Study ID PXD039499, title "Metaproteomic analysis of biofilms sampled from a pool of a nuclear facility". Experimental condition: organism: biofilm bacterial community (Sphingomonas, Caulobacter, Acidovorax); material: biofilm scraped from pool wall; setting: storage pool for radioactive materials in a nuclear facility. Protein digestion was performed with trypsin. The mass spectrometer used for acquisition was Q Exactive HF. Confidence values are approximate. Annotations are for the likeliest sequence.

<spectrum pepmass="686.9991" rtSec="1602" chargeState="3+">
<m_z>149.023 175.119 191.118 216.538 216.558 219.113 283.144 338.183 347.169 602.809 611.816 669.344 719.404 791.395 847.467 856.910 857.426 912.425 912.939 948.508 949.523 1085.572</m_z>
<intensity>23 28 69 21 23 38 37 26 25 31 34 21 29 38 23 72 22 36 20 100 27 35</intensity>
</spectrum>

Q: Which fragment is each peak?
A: [(175.119, "y1 +R"), (719.404, "y7"), (847.467, "y8 +Q"), (948.508, "y9 +T"), (1085.572, "y10 +H"), (611.816, "y11^2 +H"), (791.395, "y14^2 +MID"), (856.910, "y15^2 +M"), (219.113, "b2 +FA"), (347.169, "b3 +Q"), (602.809, "y11-H2O^2"), (912.425, "y16-NH3^2"), (191.118, "a2")]

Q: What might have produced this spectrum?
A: FAQMMIDHHTQTTAATVR
Confidence: confident

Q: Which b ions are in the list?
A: b2 and b3.

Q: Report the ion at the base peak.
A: m/z 948.508 is assigned as y9, that is, the last 9 residues (TQTTAATVR), charge 1+.

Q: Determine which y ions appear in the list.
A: y1, y7, y8, y9, y10, y11, y14 and y15.